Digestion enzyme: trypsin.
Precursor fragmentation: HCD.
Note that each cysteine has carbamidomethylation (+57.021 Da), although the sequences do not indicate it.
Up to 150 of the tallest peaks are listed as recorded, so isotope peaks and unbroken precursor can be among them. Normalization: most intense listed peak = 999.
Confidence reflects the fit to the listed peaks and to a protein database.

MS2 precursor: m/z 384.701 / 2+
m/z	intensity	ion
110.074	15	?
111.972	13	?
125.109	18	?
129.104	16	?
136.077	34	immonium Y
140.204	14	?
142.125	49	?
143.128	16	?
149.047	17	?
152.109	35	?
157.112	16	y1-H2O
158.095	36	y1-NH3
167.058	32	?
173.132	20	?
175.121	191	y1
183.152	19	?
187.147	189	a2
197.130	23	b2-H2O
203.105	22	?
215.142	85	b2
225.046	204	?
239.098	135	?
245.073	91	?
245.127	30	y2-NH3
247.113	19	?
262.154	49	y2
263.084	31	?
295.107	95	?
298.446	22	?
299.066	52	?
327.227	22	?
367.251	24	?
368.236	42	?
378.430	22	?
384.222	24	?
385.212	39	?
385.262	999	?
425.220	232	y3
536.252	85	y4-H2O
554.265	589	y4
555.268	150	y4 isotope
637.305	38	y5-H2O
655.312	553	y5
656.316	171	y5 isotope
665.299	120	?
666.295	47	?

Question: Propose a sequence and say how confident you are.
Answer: LTEYSR (prob. 99%)